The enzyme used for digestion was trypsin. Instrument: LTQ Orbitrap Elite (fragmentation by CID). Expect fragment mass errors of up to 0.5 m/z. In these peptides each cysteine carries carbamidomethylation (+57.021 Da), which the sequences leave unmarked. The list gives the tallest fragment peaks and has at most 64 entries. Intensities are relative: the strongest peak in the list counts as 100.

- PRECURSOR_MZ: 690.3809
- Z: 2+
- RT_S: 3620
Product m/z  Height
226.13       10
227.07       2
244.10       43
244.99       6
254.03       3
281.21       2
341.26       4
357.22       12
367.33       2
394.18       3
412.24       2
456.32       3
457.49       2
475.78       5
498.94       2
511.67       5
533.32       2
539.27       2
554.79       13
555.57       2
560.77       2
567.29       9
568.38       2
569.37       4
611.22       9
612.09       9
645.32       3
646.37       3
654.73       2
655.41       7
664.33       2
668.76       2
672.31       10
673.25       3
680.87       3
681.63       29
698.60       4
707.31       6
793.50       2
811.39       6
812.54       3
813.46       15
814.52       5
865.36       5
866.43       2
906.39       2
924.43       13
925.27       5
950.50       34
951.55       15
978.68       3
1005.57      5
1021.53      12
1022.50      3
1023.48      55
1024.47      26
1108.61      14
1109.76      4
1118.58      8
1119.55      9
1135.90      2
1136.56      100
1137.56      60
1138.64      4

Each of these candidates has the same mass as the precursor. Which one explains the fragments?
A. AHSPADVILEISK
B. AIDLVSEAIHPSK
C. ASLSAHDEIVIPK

Best fit: C
Matched b and y ions: 2 for A, 1 for B and 20 for C.

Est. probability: 99%
Peaks accounted for: [(226.13, "y2-H2O"), (244.10, "y2 or a3"), (254.03, "b3-H2O"), (357.22, "y3"), (412.24, "b5-H2O"), (456.32, "y4"), (475.78, "y8++"), (554.79, "y10++"), (567.29, "b6"), (568.38, "b6 isotope"), (569.37, "y5"), (611.22, "y11++"), (664.33, "b7-H2O"), (681.63, "precursor-H2O++"), (811.39, "b8"), (812.54, "b8 isotope"), (813.46, "y7"), (814.52, "y7 isotope"), (906.39, "b9-H2O"), (924.43, "b9"), (925.27, "b9 isotope"), (950.50, "y8"), (951.55, "y8 isotope"), (1005.57, "b10-H2O"), (1021.53, "y9"), (1022.50, "y9 isotope"), (1023.48, "b10"), (1024.47, "b10 isotope"), (1108.61, "y10"), (1109.76, "y10 isotope"), (1118.58, "b11-H2O"), (1119.55, "b11-NH3"), (1136.56, "b11"), (1137.56, "b11 isotope")]